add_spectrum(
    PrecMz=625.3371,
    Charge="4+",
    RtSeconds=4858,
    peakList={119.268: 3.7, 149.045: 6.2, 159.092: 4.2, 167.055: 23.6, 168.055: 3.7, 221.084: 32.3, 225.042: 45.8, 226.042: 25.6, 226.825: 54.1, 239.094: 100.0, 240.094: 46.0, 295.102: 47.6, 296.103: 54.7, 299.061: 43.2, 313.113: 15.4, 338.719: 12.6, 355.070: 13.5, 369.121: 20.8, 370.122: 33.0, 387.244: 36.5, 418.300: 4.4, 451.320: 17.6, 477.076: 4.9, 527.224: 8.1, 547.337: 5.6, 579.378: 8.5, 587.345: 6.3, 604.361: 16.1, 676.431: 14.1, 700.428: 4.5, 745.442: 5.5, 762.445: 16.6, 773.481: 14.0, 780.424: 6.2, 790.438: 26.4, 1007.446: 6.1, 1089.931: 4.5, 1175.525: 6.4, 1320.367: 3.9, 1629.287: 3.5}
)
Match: [TMTpro]-IEGWPPAGWDPSQPPQK[TMTpro]
Estimated probability: 0.99
PTMs: a TMTpro tag on the N-terminus and a TMTpro tag on K17 | Theoretical neutral mass: 2497.3251 Da | Mass error: -2.3 ppm | Explained intensity: 22% | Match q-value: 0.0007 | From protein: DNA-directed RNA polymerase subunit alpha (rpoA, Q6MJ36) | Residues: 322-338 | Precursor neutral mass: 2497.319 Da | Order not fixed by the main ion series: P5-Q13
Fragment annotation: {"159.092": "imm(W)", "338.719": "y3^2", "387.244": "y4^2", "418.300": "b1", "451.320": "y1", "547.337": "b2", "579.378": "y2", "604.361": "b3", "676.431": "y3", "762.445": "a4", "773.481": "y4", "790.438": "b4"}

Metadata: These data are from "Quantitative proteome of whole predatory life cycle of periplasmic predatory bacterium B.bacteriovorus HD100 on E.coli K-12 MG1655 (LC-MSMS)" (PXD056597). This sample is of Bdellovibrio bacteriovorus HD100 origin. Proteins were cut into peptides with trypsin. Instrument: Orbitrap Fusion Lumos.